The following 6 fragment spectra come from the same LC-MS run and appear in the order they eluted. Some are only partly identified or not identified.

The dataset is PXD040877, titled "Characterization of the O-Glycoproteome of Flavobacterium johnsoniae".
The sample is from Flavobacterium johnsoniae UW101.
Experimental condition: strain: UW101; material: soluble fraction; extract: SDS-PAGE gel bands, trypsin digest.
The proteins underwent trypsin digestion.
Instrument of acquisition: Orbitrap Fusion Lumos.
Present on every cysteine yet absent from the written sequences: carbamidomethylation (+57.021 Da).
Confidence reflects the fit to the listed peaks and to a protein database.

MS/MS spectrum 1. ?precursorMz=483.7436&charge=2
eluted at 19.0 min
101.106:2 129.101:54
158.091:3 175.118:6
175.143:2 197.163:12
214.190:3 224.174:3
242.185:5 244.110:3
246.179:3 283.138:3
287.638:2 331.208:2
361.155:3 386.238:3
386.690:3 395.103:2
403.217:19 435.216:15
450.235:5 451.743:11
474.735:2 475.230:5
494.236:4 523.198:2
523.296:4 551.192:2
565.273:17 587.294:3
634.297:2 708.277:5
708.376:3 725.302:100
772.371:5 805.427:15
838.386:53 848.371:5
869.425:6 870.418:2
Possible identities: unknown

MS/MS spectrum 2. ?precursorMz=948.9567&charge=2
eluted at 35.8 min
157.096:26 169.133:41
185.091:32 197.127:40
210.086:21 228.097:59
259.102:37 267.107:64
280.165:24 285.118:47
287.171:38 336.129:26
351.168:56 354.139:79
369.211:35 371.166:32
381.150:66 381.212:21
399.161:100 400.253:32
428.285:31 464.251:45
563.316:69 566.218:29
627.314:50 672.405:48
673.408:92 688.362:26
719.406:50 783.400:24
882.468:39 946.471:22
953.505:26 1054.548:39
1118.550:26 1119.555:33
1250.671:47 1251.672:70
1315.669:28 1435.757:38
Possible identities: unidentified

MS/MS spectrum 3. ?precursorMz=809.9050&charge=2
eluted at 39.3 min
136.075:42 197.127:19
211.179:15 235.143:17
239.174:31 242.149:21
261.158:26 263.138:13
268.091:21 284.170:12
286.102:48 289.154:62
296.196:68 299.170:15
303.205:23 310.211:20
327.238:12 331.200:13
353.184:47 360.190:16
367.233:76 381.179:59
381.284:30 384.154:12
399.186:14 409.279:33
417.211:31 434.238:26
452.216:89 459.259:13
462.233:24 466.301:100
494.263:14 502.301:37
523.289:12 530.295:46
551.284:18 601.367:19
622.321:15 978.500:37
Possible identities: no peptide assigned

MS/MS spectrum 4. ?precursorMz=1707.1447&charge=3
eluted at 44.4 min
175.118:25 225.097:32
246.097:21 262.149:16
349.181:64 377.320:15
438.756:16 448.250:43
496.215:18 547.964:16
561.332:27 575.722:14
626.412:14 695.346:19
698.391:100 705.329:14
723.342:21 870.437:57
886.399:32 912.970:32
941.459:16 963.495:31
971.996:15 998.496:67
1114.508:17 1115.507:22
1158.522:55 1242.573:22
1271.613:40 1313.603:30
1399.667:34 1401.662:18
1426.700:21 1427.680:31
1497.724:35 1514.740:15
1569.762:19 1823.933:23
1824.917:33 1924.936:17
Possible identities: unknown

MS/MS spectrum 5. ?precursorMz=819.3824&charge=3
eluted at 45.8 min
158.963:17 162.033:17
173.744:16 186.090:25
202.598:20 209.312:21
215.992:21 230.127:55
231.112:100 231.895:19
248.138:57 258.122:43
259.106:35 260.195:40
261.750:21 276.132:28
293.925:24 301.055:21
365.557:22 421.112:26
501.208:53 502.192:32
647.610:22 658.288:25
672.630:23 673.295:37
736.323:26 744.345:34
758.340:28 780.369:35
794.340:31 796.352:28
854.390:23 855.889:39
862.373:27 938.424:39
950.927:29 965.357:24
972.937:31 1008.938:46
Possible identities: no reliable match

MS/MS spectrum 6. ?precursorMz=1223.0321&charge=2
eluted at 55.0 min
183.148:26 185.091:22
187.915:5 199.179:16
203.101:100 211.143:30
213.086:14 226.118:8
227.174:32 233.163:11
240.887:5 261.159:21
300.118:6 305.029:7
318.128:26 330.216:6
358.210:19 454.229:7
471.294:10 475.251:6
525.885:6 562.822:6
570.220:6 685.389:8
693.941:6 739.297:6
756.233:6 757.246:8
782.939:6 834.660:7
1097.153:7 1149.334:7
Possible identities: no peptide assigned